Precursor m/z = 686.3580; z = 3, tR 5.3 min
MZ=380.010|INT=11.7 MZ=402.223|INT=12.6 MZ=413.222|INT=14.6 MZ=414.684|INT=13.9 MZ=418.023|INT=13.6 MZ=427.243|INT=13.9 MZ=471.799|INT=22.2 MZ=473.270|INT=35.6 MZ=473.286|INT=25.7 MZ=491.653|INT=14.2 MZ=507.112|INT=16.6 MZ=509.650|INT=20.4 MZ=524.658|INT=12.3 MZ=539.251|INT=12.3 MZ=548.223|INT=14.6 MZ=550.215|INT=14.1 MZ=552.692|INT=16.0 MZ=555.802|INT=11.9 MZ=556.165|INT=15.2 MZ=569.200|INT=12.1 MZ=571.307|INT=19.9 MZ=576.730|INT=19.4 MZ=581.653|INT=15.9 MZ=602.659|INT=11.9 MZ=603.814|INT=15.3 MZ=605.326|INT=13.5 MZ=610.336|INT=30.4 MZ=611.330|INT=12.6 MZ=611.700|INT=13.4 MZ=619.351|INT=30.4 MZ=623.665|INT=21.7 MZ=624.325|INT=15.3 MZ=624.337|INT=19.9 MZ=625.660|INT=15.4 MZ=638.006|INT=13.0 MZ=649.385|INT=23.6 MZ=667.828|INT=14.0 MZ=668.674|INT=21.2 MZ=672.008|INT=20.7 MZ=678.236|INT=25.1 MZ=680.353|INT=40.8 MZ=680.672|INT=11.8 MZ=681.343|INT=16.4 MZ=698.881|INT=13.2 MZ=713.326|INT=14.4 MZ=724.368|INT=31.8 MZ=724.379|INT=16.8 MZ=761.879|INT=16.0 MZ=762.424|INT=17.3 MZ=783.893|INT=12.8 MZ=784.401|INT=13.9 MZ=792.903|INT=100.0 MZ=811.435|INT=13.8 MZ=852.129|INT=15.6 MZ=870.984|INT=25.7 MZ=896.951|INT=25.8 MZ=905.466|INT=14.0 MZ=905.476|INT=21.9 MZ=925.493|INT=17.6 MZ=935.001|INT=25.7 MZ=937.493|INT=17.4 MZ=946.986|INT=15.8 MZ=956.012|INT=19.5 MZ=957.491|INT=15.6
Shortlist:
1. STESEKSAKEKELHPKTQ	firm
PTMs: none | Formula: C86H145N25O33 | Calculated monoisotopic mass: 2056.0437 Da | Error: +4.1 ppm | Cleavages seen: 9 of 17 | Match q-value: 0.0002 | Protein match: NADH dehydrogenase [ubiquinone] flavoprotein 3, mitochondrial (Ndufv3, Q8BK30) | Observed mass: 2056.052 Da | Order not fixed by the main ion series: S1-T2, E3-E5, K6-A8, K9-E10, K11-E12, P15-K16
Annotated peaks:
y4+: 473.270
b10++: 539.251
y5+: 610.336
y10++: 619.351
y16+++: 623.665
b12++: 667.828
parent-H2O+++: 680.353
parent-NH3+++: 680.672
b13++: 724.368
y13++: 762.424
b14-H2O++: 783.893
b14-H2O++ iso1: 784.401
b14++: 792.903
b16-NH3++: 896.951
b16++: 905.466
y16++: 935.001
b17-H2O++: 946.986
b17++: 956.012

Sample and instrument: Species sampled: Mus musculus. Sample conditions: material: liver; extract: endogenous peptide extract. Protease: none. Acquisition instrument: timsTOF HT.